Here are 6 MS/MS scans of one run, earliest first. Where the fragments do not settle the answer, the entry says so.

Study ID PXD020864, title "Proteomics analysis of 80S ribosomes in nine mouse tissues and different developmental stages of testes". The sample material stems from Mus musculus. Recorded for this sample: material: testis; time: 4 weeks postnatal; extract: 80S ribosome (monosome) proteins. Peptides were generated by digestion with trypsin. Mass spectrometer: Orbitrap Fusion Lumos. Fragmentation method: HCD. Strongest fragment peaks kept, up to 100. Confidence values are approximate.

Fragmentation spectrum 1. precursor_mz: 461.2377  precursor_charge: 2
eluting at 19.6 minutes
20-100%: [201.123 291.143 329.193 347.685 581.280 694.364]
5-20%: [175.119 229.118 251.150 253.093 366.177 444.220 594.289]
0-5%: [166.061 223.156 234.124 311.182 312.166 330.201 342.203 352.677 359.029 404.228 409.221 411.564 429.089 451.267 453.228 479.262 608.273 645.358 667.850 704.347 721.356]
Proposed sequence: VTLVDSC[Carbamidomethyl]K - high, 90%
Annotation:
- b_2, 201.123
- y_5, 608.273
- y_6, 721.356
Probable second peptide in the scan: DIIHDPGR (2+, m/z 461.74): y_1 175.119, b_2 229.118, y_3 329.193, b_3 342.203, y_4 444.220, b_4 479.262, y_5 581.280, b_5 594.289, y_6 694.364

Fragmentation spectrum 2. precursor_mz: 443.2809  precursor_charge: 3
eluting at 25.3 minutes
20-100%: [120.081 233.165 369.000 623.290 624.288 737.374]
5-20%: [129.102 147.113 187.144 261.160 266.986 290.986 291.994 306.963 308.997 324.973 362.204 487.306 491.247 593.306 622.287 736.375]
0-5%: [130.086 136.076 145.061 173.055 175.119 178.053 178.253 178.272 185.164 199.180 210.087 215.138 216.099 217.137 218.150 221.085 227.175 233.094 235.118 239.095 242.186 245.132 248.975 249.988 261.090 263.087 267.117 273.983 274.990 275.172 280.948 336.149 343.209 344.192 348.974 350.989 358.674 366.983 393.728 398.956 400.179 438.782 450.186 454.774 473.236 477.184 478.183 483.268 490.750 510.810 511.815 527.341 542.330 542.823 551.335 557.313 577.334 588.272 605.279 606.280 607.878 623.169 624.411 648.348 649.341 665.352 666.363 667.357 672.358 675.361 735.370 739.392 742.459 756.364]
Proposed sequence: ILQPHVIPVRR - high, 90%
Annotation:
- y_1, 175.119
- a_2, 199.180
- b_2, 227.175
- y_7²⁺, 438.782
- y_8²⁺, 487.306
- y_4, 527.341
- y_9-NH3²⁺, 542.823
- y_9²⁺, 551.335
- y_10²⁺, 607.878
Probable second peptide in the scan: FIMESGAK (2+, m/z 441.72): y_1 147.113, y_2 218.150, b_2 261.160, y_3 275.172, y_4 362.204, y_5 491.247, y_6 622.287, y_7 735.370

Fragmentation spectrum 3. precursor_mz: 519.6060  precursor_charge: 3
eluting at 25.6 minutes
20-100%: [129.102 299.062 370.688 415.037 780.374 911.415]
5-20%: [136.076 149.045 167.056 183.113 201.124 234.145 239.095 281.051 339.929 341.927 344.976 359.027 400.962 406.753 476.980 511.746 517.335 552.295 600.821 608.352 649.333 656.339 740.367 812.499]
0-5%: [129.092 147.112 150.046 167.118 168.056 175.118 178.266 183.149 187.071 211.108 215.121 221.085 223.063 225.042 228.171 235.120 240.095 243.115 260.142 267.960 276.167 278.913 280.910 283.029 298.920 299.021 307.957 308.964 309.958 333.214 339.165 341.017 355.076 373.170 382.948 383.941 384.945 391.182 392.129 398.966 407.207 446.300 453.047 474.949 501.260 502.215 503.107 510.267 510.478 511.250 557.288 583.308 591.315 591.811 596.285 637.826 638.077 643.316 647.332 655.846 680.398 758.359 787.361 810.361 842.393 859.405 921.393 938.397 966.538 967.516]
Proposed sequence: EVQPHGQTYALVSK - high, 90%
Annotation:
- y_1-H2O, 129.102
- imm. Y, 136.076
- y_1, 147.112
- a_2, 201.124
- b_2-H2O, 211.108
- y_2, 234.145
- y_3, 333.214
- b_3-H2O, 339.165
- y_4, 446.300
- y_5, 517.335
- y_10²⁺, 552.295
- y_11-H2O²⁺, 591.811
- y_11²⁺, 600.821
- y_12-H2O²⁺, 655.846
- y_12-NH3²⁺, 656.339
- y_6, 680.398
- b_7-H2O, 758.359
- b_8-H2O, 859.405
Probable second peptide in the scan: KMMEIMTR (2+, m/z 520.26): y_1 175.118, b_2 260.142, y_2 276.167, b_3 391.182, y_3 407.207, y_5 649.333, y_6 780.374, y_7 911.415

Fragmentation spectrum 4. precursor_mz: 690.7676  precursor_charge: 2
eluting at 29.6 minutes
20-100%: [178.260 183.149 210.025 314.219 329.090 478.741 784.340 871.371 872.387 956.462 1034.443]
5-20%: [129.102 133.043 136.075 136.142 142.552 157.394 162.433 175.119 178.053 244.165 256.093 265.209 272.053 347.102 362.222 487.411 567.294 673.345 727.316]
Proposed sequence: EGC[Carbamidomethyl]YSGC[Carbamidomethyl]SSAFR - very high, 99%
Annotation:
- imm. C(cam), 133.043
- imm. Y, 136.075
- y_1, 175.119
- b_3-H2O, 329.090
- b_3, 347.102
- y_6, 727.316
- y_7, 784.340
- y_8, 871.371
- y_9, 1034.443

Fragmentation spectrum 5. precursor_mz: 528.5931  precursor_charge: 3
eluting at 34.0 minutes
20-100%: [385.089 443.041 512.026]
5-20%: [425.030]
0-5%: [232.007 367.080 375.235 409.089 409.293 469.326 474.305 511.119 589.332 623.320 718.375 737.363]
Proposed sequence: VHSEGLNEEDVISR - high, 90%
Annotation:
- y_3, 375.235
- y_4, 474.305
- y_5, 589.332
- b_6, 623.320
- y_6, 718.375
- b_7, 737.363

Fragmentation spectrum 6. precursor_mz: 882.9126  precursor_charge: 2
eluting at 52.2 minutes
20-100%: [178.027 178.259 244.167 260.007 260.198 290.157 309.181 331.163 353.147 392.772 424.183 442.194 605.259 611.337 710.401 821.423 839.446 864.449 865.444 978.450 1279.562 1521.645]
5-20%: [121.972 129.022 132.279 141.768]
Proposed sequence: TYRVDDIDWDQNPK - low, 60%
Annotation:
- y_2, 244.167
- b_8, 978.450
- b_10, 1279.562
- b_12, 1521.645